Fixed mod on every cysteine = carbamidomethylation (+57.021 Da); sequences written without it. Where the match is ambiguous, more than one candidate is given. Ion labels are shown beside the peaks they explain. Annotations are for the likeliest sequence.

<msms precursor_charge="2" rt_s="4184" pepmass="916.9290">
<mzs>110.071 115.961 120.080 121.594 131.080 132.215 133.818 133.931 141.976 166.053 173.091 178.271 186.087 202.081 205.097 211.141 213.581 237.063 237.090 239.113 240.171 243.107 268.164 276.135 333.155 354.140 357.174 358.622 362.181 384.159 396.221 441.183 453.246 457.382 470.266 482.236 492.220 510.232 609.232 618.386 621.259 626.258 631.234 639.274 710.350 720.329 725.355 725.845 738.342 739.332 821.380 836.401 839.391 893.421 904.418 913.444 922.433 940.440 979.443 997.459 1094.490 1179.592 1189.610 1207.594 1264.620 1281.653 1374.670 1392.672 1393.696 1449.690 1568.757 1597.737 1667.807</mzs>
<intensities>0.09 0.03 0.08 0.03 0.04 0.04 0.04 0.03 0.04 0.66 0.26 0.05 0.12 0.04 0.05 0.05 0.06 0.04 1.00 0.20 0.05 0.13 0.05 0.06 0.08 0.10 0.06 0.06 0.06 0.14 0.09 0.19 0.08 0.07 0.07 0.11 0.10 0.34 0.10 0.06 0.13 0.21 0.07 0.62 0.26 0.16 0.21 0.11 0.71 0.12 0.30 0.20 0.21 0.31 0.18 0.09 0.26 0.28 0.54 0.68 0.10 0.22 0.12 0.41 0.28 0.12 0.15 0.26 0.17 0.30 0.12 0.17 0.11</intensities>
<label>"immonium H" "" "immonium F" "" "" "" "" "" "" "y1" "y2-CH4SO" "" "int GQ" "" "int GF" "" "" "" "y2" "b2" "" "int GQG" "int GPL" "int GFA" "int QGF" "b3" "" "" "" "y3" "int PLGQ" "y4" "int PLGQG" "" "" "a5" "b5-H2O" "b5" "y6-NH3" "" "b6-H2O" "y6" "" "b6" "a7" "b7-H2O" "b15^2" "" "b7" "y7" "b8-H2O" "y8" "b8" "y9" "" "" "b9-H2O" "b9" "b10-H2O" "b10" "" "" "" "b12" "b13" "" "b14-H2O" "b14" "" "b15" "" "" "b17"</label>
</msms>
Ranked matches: {"HTDGVEVTTGPLGQGFAM[Oxidation]": 0.99}
Chemical formula: C78H121N21O28S
Calculated monoisotopic mass: 1831.8411 Da
Share of listed intensity explained: 82%
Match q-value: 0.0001
Specificity: one end was not made by the enzyme
Order not fixed by the main ion series: H1-T2, G4-V5

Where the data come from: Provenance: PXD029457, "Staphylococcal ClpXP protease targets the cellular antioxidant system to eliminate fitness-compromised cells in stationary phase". Derived from Staphylococcus aureus. Proteins were digested with trypsin. Instrument for these spectra: Orbitrap Fusion Lumos.